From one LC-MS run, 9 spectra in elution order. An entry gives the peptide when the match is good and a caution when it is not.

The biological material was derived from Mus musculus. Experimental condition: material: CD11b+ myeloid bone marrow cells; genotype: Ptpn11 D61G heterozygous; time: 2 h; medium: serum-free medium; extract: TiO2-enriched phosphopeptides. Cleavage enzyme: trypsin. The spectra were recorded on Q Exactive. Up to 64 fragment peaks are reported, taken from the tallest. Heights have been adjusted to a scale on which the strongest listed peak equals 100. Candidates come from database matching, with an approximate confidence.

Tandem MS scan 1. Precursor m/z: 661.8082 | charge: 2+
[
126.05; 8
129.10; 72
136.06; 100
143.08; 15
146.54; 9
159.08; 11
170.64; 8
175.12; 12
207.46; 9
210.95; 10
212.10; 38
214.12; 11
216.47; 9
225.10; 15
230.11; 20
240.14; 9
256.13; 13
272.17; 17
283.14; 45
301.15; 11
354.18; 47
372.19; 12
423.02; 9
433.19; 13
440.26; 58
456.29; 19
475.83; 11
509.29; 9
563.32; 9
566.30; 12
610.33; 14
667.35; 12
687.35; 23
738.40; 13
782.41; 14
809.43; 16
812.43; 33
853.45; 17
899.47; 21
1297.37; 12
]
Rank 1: AASAAAATTS[+79.9663]PAPR, 95%
Ions assigned: {"175.12": "y1 +R", "272.17": "y2 +P", "440.26": "y4 +PA", "143.08": "b2 +AA", "230.11": "b3 +S", "301.15": "b4 +A", "372.19": "b5 +A", "509.29": "y5-H3PO4", "610.33": "y6-H3PO4", "853.45": "y9-H3PO4", "212.10": "b3-H2O", "283.14": "b4-H2O", "354.18": "b5-H2O", "159.08": "internal-AS", "214.12": "internal-AAA"}

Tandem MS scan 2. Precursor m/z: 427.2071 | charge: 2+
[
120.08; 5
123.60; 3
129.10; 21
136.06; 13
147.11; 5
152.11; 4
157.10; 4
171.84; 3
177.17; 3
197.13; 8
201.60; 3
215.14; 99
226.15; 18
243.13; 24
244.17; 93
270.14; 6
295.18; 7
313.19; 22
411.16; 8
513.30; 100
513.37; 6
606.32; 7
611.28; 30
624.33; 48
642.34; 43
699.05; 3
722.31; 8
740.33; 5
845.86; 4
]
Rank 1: LESLS[+79.9663]PK, 99%
Ions assigned: {"147.11": "y1 +K", "244.17": "y2 +P", "411.16": "y3 +S[+79.9663]", "611.28": "y5 +SL", "740.33": "y6 +E", "243.13": "b2 +LE", "129.10": "y1-H2O", "226.15": "y2-H2O", "313.19": "y3-H3PO4", "513.30": "y5-H3PO4", "642.34": "y6-H3PO4", "722.31": "y6-H2O", "215.14": "a2"}

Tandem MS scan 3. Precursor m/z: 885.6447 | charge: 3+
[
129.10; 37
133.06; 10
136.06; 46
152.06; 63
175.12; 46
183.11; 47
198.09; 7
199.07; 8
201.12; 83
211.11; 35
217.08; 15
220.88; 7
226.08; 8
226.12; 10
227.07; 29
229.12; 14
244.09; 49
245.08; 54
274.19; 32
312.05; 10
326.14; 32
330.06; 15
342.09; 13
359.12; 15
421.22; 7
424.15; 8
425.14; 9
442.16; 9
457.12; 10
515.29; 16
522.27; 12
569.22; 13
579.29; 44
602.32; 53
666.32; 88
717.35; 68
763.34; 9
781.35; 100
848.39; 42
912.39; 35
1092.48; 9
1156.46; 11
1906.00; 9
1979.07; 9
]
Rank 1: EVDQDDEENS[+79.9663]EEDEMDSGTM[+15.9949]VR, 90%
Ions assigned: {"175.12": "y1 +R", "274.19": "y2 +V", "421.22": "y3 +M[+15.9949]", "522.27": "y4 +T", "579.29": "y5 +G", "666.32": "y6 +S", "781.35": "y7 +D", "912.39": "y8 +M", "1156.46": "y10 +DE", "229.12": "b2 +EV", "515.29": "y5-CH4SO", "602.32": "y6-CH4SO", "717.35": "y7-CH4SO", "763.34": "y7-H2O", "848.39": "y8-CH4SO", "211.11": "b2-H2O", "326.14": "b3-H2O", "569.22": "b5-H2O", "201.12": "a2", "217.08": "internal-DE-CO", "227.07": "internal-DE-H2O", "244.09": "internal-DQ", "245.08": "internal-DE", "359.12": "internal-DQD"}

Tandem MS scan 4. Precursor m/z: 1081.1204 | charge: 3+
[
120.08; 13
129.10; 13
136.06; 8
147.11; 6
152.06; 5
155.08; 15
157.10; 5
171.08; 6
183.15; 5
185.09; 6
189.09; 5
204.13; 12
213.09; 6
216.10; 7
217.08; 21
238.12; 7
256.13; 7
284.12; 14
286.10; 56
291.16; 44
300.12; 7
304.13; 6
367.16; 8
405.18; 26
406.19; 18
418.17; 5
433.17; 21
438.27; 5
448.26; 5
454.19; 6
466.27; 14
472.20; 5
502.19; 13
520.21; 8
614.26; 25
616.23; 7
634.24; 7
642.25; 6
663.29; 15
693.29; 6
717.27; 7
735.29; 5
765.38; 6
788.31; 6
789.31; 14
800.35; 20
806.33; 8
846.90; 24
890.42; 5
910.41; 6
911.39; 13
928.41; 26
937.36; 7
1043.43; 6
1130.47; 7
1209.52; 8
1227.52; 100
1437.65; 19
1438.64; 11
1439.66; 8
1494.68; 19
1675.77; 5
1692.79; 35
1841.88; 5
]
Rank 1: TDS[+79.9663]FSNTASSPDATSPTGPLPSDQHQEDSGK, 30%; or TDSFSNTASS[+79.9663]PDATSPTGPLPSDQHQEDSGK, 20%; or TDSFSNTAS[+79.9663]SPDATSPTGPLPSDQHQEDSGK, 20%; or TDSFSNT[+79.9663]ASSPDATSPTGPLPSDQHQEDSGK, 10%
Ions assigned for the leading candidate: {"147.11": "y1 +K", "204.13": "y2 +G", "291.16": "y3 +S", "406.19": "y4 +D", "663.29": "y6 +QE", "800.35": "y7 +H", "928.41": "y8 +Q", "1043.43": "y9 +D", "1130.47": "y10 +S", "1227.52": "y11 +P", "614.26": "y11 2+", "1437.65": "y13 +PL", "1494.68": "y14 +G", "1692.79": "y16 +PT", "846.90": "y16 2+", "890.42": "y17 2+ +S", "217.08": "b2 +TD", "129.10": "y1-H2O", "910.41": "y8-H2O", "911.39": "y8-NH3", "1209.52": "y11-H2O", "1675.77": "y16-NH3", "286.10": "b3-H3PO4", "433.17": "b4-H3PO4", "520.21": "b5-H3PO4", "634.24": "b6-H3PO4", "735.29": "b7-H3PO4", "806.33": "b8-H3PO4", "189.09": "a2", "155.08": "internal-GP", "157.10": "internal-SP-CO", "185.09": "internal-SP", "213.09": "internal-PD", "216.10": "internal-NT", "238.12": "internal-PTG-H2O", "256.13": "internal-PTG", "284.12": "internal-PDA", "300.12": "internal-SPD", "466.27": "internal-PTGPL", "472.20": "internal-PDATS", "693.29": "internal-PSDQHQ", "120.08": "F immonium"}

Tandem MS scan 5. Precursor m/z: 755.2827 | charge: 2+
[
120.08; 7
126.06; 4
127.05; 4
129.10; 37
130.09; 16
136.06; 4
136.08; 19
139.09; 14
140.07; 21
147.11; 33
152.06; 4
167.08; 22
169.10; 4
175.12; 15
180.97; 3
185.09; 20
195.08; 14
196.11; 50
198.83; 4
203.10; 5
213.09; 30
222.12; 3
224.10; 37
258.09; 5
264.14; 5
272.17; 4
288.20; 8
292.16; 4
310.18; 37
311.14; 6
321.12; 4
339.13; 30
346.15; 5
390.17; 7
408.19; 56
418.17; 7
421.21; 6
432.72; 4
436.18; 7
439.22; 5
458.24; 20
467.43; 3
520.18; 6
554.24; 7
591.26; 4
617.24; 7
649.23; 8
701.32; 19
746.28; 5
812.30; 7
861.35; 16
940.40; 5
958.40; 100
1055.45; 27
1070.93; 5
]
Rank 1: ETGS[+79.9663]PPC[+57.0215]FDEYK, 98%
Ions assigned: {"147.11": "y1 +K", "310.18": "y2 +Y", "439.22": "y3 +E", "554.24": "y4 +D", "701.32": "y5 +F", "861.35": "y6 +C[+57.0215]", "958.40": "y7 +P", "1055.45": "y8 +P", "649.23": "b6", "129.10": "y1-H2O", "130.09": "y1-NH3", "292.16": "y2-H2O", "421.21": "y3-H2O", "591.26": "y10-H3PO4 2+", "213.09": "b2-H2O", "203.10": "a2", "746.28": "prec-H2O 2+", "520.18": "internal-PC[+57.0215]FD", "812.30": "internal-PC[+57.0215]FDEY", "120.08": "F immonium", "136.08": "Y immonium"}

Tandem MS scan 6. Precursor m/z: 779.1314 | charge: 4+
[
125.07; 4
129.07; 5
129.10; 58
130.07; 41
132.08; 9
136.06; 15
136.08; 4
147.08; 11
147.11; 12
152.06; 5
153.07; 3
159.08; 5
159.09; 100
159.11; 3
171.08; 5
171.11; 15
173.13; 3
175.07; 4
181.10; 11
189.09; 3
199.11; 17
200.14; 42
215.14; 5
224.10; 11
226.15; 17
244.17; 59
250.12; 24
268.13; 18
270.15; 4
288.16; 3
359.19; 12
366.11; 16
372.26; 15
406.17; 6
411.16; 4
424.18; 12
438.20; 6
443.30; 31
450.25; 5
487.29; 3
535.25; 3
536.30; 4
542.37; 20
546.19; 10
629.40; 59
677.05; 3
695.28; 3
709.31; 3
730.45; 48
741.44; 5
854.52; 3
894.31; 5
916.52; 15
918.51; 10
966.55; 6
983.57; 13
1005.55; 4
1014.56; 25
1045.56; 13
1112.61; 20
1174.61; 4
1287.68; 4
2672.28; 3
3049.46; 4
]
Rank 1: SSPTS[+79.9663]PTSC[+57.0215]TPPPRPPVLEEWTSVAKPK, 55%; or SSPTSPTSC[+57.0215]T[+79.9663]PPPRPPVLEEWTSVAKPK, 15%; or SSPTSPTS[+79.9663]C[+57.0215]TPPPRPPVLEEWTSVAKPK, 5%; or SSPT[+79.9663]SPTSC[+57.0215]TPPPRPPVLEEWTSVAKPK, 5%
Ions assigned for the leading candidate: {"147.11": "y1 +K", "244.17": "y2 +P", "372.26": "y3 +K", "443.30": "y4 +A", "542.37": "y5 +V", "629.40": "y6 +S", "730.45": "y7 +T", "916.52": "y8 +W", "1045.56": "y9 +E", "1174.61": "y10 +E", "1287.68": "y11 +L", "1014.56": "y18 2+", "175.07": "b2 +SS", "129.10": "y1-H2O", "226.15": "y2-H2O", "450.25": "y8-NH3 2+", "1005.55": "y18-H2O 2+", "147.08": "a2", "171.08": "internal-TS-H2O", "171.11": "internal-VA", "181.10": "internal-PT-H2O", "189.09": "internal-TS", "199.11": "internal-PT", "200.14": "internal-AK", "359.19": "internal-TSVA", "366.11": "internal-PTS[+79.9663]", "536.30": "internal-PPVLE", "159.09": "W immonium"}

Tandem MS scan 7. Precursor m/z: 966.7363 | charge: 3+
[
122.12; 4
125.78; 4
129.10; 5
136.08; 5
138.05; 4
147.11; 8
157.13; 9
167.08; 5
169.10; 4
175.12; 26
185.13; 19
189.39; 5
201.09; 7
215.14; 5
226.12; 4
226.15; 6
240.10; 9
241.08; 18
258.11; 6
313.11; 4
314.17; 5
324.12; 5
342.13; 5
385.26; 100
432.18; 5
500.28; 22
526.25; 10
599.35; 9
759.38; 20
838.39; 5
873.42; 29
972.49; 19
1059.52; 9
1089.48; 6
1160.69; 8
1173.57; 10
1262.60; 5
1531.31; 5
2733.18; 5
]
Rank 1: ALEET[+79.9663]PPDS[+79.9663]PAAEQENSVNC[+57.0215]VDPLR, 99%
Ions assigned: {"175.12": "y1 +R", "385.26": "y3 +PL", "500.28": "y4 +D", "599.35": "y5 +V", "759.38": "y6 +C[+57.0215]", "873.42": "y7 +N", "972.49": "y8 +V", "1059.52": "y9 +S", "1173.57": "y10 +N", "185.13": "b2 +AL", "314.17": "b3 +E", "526.25": "b5-H3PO4", "157.13": "a2", "169.10": "internal-PA", "201.09": "internal-AE", "240.10": "internal-EQ-H2O", "258.11": "internal-EQ"}

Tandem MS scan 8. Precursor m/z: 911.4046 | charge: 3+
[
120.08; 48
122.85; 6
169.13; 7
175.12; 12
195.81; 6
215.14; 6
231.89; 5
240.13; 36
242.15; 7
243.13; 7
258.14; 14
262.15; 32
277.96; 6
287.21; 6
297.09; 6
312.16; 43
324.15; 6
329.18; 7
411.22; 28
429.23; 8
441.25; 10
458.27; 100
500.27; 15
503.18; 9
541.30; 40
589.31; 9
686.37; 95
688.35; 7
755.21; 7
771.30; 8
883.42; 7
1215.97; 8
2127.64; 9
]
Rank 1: ASVLQMDSSIFLDDDS[+79.9663]NQPMPVSR, 75%; or ASVLQMDSS[+79.9663]IFLDDDSNQPMPVSR, 5%; or ASVLQMDS[+79.9663]SIFLDDDSNQPMPVSR, 5%
Ions assigned for the leading candidate: {"175.12": "y1 +R", "262.15": "y2 +S", "458.27": "y4 +PV", "589.31": "y5 +M", "686.37": "y6 +P", "258.14": "b3 +ASV", "441.25": "y4-NH3", "240.13": "b3-H2O", "242.15": "internal-LQ", "120.08": "F immonium"}

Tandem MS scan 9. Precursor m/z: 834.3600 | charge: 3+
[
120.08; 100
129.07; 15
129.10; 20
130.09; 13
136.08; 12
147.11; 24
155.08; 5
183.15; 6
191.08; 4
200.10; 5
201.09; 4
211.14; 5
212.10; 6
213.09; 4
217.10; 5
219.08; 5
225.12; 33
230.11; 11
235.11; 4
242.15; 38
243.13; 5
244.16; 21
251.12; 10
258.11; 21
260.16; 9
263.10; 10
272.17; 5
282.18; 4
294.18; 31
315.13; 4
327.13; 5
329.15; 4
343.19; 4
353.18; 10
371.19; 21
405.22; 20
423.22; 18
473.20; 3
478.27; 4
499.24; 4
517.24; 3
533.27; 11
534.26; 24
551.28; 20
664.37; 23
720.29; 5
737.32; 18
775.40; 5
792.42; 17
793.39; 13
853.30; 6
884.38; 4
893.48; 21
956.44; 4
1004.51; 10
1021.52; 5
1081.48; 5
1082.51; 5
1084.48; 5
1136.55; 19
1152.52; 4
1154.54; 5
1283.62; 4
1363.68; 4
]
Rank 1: AGAEGSS[+79.9663]NVFSMFDQTQIQEFK, 75%; or AGAEGSSNVFS[+79.9663]MFDQTQIQEFK, 15%; or AGAEGS[+79.9663]SNVFSMFDQTQIQEFK, 10%
Ions assigned for the leading candidate: {"147.11": "y1 +K", "294.18": "y2 +F", "423.22": "y3 +E", "551.28": "y4 +Q", "664.37": "y5 +I", "792.42": "y6 +Q", "893.48": "y7 +T", "1021.52": "y8 +Q", "1136.55": "y9 +D", "1283.62": "y10 +F", "129.07": "b2 +AG", "200.10": "b3 +A", "329.15": "b4 +E", "473.20": "b6 +GS", "853.30": "b9 +S[+79.9663]NV", "129.10": "y1-H2O", "130.09": "y1-NH3", "405.22": "y3-H2O", "533.27": "y4-H2O", "534.26": "y4-NH3", "775.40": "y6-NH3", "1004.51": "y8-NH3", "191.08": "internal-SM-CO", "201.09": "internal-AE", "212.10": "internal-QT-H2O", "217.10": "internal-FS-H2O", "219.08": "internal-SM", "230.11": "internal-QT", "235.11": "internal-FS", "242.15": "internal-QI", "258.11": "internal-QE", "263.10": "internal-FD", "315.13": "internal-GAEG", "343.19": "internal-TQI", "353.18": "internal-IQE-H2O", "371.19": "internal-IQE", "120.08": "F immonium"}